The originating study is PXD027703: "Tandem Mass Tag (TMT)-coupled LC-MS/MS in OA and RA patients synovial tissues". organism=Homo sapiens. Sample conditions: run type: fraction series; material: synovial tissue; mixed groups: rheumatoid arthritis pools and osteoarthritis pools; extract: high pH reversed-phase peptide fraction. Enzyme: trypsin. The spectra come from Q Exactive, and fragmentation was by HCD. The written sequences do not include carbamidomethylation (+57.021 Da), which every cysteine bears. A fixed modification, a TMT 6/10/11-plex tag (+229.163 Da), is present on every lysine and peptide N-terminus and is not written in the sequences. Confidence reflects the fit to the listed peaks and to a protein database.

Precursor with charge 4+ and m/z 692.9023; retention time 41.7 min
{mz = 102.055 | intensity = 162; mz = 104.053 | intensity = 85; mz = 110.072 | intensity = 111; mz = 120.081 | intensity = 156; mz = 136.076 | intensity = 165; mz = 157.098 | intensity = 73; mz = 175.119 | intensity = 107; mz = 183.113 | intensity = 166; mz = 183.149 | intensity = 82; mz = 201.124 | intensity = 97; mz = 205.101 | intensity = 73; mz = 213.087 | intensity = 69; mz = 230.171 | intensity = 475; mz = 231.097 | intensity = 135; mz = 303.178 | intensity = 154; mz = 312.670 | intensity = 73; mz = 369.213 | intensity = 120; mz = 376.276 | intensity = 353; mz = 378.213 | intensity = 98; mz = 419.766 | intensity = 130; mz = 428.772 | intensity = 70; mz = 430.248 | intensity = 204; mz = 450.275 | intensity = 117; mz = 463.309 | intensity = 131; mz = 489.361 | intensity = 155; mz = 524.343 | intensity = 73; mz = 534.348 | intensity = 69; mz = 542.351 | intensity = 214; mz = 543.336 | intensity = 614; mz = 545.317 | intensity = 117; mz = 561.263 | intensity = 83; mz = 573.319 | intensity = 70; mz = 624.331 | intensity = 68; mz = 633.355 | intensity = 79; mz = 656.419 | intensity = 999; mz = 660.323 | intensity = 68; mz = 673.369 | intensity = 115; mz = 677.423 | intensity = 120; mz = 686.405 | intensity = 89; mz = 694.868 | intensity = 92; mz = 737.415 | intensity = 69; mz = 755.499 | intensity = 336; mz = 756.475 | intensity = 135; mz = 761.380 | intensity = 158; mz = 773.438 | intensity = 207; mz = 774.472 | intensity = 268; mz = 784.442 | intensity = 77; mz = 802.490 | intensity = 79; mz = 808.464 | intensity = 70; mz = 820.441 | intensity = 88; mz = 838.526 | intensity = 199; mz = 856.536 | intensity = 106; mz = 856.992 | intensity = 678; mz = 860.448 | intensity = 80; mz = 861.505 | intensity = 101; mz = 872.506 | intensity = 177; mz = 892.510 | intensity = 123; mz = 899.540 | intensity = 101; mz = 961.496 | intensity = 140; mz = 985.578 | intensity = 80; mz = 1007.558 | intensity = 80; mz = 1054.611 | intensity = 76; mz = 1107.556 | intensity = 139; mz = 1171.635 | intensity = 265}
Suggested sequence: AELLVTEAPSKPITVTVEEQR
Estimated probability: 99%
Also possible: none
Theoretical neutral mass: 2767.5737 Da; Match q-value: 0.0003; Protein: Basement membrane-specific heparan sulfate proteoglycan core protein (HSPG2, P98160); Location: 1759-1779; Neutral mass: 2767.580 Da; Residues the ladder does not order: A1-E2, S10-K11, P12-I13, T16-V17
Annotated peaks:
  175.119 y1
  303.178 y2
  561.263 y4
  761.380 y6
  860.448 y7
  961.496 y8
  1171.635 y10
  808.464 y12++
  856.992 y13++
  892.510 y14++
  1007.558 y16++
  430.248 b2
  543.336 b3
  656.419 b4
  856.536 b6
  985.578 b7
  838.526 b6-H2O
  183.113 VT-H2O internal
  201.124 VT internal
  213.087 TE-H2O internal
  231.097 TE internal
  524.343 PSK-H2O internal
  542.351 PSK internal
  102.055 imm. E
  230.171 tag ion